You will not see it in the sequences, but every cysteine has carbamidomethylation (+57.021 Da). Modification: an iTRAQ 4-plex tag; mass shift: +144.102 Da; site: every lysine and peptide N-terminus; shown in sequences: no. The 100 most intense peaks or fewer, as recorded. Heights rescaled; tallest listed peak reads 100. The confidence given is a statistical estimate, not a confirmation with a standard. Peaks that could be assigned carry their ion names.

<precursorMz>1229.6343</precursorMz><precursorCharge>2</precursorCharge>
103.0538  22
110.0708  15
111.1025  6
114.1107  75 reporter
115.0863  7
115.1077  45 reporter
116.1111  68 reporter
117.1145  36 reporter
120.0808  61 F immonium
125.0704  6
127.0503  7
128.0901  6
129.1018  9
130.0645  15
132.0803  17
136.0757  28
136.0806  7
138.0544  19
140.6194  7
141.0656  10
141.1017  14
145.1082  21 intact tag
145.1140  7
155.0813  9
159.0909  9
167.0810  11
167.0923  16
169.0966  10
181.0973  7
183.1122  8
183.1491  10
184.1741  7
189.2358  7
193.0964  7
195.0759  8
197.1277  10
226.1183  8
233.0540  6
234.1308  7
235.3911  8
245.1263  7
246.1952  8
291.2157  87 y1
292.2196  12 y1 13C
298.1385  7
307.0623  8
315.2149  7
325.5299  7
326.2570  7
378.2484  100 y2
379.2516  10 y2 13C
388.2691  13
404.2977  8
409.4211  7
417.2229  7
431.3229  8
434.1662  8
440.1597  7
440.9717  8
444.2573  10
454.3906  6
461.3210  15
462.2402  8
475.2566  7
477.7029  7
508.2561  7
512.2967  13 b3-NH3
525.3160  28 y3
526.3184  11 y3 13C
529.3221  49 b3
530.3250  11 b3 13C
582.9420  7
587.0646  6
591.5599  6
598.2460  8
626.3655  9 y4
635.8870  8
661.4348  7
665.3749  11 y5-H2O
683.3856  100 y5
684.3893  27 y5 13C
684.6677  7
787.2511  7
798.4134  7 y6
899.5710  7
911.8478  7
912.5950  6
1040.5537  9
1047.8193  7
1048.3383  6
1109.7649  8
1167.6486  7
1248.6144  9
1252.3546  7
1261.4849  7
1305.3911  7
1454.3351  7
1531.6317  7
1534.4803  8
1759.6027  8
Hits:
1. RLDFTGNLIEDIEDGTFSK (confidence 0.90)
PTMs: only the fixed ones
Formula: C103[13C]6H172N26[15N]2O36
Share of listed intensity explained: 53%
Source protein: Mimecan (OGN, P20774)
Organism: Homo sapiens
Order not shown by the fragments: R1-D3, F4-E13

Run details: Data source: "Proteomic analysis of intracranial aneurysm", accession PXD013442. Species of origin: Homo sapiens. The study examines the proteomic basis of intracranial aneurysm formation, rupture and subsequent cerebral vasospasm. Pooled brain vessel tissue and serum from three patient subgroups with intracranial aneurysm and a control group without cerebrovascular disorder were compared by iTRAQ labelling, with each run holding all four groups. The proteins had been digested by trypsin. Spectra were recorded on LTQ Orbitrap using HCD fragmentation.